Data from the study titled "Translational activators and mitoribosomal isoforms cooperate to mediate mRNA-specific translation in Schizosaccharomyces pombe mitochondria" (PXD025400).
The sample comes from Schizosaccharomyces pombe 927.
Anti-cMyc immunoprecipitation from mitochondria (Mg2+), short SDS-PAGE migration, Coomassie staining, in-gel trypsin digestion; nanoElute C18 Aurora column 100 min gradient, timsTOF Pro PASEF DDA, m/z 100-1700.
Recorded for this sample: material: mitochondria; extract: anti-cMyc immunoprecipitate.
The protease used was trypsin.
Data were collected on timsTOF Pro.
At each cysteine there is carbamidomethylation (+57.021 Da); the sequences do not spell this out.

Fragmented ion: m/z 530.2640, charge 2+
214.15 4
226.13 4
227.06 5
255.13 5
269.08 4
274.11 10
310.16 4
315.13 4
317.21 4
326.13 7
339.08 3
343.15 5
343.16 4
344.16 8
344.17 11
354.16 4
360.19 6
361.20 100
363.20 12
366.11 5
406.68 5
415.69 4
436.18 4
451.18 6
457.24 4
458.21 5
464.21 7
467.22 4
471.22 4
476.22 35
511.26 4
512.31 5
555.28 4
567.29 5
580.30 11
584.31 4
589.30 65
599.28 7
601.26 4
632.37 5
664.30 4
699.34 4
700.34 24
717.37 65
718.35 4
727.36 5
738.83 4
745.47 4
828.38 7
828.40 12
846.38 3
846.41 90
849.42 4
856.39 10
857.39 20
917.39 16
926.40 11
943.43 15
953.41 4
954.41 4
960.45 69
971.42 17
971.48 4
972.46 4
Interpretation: VNEQLDWR
Match probability: 0.99
Mods: none
Elemental formula: C46H70N14O15
Theoretical neutral mass: 1058.5145 Da
Error: -1.0 ppm
Bonds covered: 6 of 7
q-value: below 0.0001
Source protein: Ubiquinone biosynthesis monooxygenase COQ6, mitochondrial (coq6, Q9Y7Z9)
Residues: 322-329
Taxon: Schizosaccharomyces pombe
Ion assignments: 361.20 y2 | 476.22 y3 | 589.30 y4 | 717.37 y5 | 846.41 y6 | 960.45 y7 | 343.16 b3 | 471.22 b4 | 584.31 b5 | 699.34 b6 | 344.17 y2-NH3 | 458.21 y3-H2O | 700.34 y5-NH3 | 828.40 y6-H2O | 943.43 y7-NH3 | 326.13 b3-NH3 | 567.29 b5-NH3